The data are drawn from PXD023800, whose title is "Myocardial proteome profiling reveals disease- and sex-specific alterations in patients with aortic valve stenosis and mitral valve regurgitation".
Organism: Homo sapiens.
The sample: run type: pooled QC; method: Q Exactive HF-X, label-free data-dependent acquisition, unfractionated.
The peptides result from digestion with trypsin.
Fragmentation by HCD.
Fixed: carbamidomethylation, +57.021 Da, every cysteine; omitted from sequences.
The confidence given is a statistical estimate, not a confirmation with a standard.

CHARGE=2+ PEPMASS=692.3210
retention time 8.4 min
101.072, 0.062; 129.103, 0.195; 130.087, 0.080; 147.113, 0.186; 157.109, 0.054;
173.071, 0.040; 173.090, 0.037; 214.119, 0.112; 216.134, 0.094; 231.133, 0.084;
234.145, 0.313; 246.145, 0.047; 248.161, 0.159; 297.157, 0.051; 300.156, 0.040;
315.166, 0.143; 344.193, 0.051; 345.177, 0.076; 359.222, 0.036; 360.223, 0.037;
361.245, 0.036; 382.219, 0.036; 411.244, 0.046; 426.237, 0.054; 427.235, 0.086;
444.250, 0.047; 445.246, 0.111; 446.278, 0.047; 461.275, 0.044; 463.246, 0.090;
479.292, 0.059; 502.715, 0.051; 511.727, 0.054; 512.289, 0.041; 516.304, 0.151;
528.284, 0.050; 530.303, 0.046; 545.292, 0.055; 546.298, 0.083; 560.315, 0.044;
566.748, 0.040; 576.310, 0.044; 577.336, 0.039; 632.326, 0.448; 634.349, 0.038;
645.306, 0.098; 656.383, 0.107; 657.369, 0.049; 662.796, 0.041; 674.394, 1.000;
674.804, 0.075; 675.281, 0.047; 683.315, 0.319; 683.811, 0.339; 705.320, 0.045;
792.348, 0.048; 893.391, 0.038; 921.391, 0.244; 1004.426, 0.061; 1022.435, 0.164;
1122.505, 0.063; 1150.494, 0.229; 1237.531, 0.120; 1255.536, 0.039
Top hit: RPQYCSETQSK - 0.99
Share of listed intensity explained: 46%
Cleavages seen: 8 of 10
Protein match: Myopalladin (MYPN, Q86TC9)
Organism: Homo sapiens
Residues the ladder does not order: R1-Q3
Assigned peaks: 683.811 [precursor-NH3²⁺] | 683.315 [precursor-H2O²⁺] | 234.145 [y2] | 921.391 [b7] | 1150.494 [b9] | 129.103 [y1-H2O] | 147.113 [y1] | 1022.435 [b8] | 1237.531 [b10] | 445.246 [y4-H2O] | 216.134 [y2-H2O] | 463.246 [y4] | 130.087 [y1-NH3] | 345.177 [y3-NH3] | 1122.505 [a9] | 101.072 [imm(Q)] | 1004.426 [b8-H2O] | 545.292 [b4] | 511.727 [b8²⁺] | 344.193 [y3-H2O] | 502.715 [b8-H2O²⁺] | 792.348 [b6] | 705.320 [b5] | 566.748 [b9-H2O²⁺] | 893.391 [a7] | 382.219 [b3]